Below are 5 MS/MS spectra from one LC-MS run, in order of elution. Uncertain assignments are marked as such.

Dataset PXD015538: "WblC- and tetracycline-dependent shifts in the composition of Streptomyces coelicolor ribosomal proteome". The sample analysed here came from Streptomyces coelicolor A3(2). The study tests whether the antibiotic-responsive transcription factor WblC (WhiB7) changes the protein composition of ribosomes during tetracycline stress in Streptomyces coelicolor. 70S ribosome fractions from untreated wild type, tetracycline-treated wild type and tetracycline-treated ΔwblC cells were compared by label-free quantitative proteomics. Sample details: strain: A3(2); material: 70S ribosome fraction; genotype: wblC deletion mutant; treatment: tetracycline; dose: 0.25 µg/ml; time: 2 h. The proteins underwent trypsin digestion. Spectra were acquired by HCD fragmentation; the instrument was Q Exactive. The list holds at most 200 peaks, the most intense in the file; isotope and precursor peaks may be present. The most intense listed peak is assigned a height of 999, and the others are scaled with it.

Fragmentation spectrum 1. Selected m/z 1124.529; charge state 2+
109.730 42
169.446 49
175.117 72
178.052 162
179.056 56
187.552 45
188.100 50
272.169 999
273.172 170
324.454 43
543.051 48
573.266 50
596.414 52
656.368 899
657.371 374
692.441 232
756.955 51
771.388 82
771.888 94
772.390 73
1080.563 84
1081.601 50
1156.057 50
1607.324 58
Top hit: unidentified

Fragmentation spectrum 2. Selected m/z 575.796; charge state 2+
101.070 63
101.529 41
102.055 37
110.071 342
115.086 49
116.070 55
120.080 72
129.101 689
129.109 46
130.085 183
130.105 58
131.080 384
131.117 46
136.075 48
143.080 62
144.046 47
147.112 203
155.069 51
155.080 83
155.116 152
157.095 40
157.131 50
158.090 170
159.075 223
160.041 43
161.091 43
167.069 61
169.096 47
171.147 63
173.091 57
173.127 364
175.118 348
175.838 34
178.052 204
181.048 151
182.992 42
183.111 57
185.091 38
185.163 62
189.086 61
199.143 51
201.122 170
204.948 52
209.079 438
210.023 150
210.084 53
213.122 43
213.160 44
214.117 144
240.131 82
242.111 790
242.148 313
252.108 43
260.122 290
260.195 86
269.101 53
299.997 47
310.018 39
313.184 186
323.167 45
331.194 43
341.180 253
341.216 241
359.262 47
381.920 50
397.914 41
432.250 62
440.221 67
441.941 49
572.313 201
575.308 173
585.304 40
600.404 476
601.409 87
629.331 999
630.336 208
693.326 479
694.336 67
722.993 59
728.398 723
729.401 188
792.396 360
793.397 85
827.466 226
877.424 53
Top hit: SATVVGGM(ox)SIGR
Confidence: very likely
Lower-ranked matches: none
Peaks accounted for: 131.080 is a2, 158.090 is y1-NH3, 159.075 is b2, 175.118 is y1, 214.117 is internal VGG, 242.111 is b3-H2O, 260.122 is b3, 313.184 is internal VVGG, 341.180 is b4-H2O, 432.250 is y4, 572.313 is y6-CH4SO, 629.331 is y7-CH4SO, 630.336 is y7-CH4SO isotope, 693.326 is y7, 694.336 is y7 isotope, 728.398 is y8-CH4SO, 729.401 is y8-CH4SO isotope, 792.396 is y8, 793.397 is y8 isotope, 827.466 is y9-CH4SO

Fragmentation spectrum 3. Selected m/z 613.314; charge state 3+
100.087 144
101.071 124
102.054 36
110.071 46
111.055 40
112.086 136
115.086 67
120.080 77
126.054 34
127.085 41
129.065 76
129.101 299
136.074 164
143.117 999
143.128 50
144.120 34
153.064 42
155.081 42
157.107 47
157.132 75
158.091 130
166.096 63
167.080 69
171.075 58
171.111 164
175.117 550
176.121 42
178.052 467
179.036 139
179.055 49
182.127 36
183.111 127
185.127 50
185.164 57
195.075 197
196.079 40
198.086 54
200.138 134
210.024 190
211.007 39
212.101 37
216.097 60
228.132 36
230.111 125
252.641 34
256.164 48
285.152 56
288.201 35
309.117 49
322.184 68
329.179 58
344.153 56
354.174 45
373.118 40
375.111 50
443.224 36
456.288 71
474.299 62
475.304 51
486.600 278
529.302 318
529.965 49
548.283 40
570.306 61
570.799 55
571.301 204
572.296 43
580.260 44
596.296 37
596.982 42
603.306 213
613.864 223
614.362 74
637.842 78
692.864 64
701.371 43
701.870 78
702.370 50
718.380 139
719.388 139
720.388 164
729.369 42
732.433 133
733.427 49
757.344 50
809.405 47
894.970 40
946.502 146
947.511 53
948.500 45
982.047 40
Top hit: no peptide assigned

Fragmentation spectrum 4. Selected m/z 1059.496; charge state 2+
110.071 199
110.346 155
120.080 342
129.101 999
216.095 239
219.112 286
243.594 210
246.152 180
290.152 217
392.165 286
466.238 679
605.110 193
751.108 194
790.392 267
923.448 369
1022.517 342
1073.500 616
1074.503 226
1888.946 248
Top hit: AFASLADSPNAPADVIADC(cam)GR
Confidence: very likely
Lower-ranked matches: none
Peaks accounted for: 120.080 is F immonium, 219.112 is b2, 290.152 is b3, 392.165 is y3, 790.392 is y7, 1073.500 is y10, 1074.503 is y10 isotope

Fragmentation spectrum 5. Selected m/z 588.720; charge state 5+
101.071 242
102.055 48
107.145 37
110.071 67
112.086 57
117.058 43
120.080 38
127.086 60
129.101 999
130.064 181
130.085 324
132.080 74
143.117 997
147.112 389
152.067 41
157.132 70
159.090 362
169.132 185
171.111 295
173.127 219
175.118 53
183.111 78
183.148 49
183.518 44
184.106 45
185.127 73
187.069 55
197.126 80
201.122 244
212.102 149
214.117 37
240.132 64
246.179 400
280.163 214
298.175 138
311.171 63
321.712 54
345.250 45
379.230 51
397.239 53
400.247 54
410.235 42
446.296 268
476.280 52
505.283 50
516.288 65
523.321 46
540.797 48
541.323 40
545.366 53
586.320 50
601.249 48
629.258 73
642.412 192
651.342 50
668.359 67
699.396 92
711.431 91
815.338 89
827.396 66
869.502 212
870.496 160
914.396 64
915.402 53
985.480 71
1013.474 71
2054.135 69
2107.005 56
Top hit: GILGEK(ac)LGM(ox)TQVWDENNRVVPVTVVK
Confidence: very likely
Lower-ranked matches: none
Peaks accounted for: 101.071 is Q immonium, 102.055 is E immonium, 112.086 is R-NH3 immonium, 129.101 is y1-H2O, 130.085 is y1-NH3, 143.117 is a2, 147.112 is y1, 159.090 is W immonium, 169.132 is internal VP-CO, 171.111 is b2, 173.127 is y3++, 183.111 is internal VT-H2O, 187.069 is internal GE, 197.126 is internal VP, 201.122 is internal VT, 246.179 is y2, 280.163 is internal PVT-H2O, 298.175 is internal PVT, 321.712 is y6++, 345.250 is y3, 397.239 is internal VPVT, 446.296 is y4, 545.366 is y5, 642.412 is y6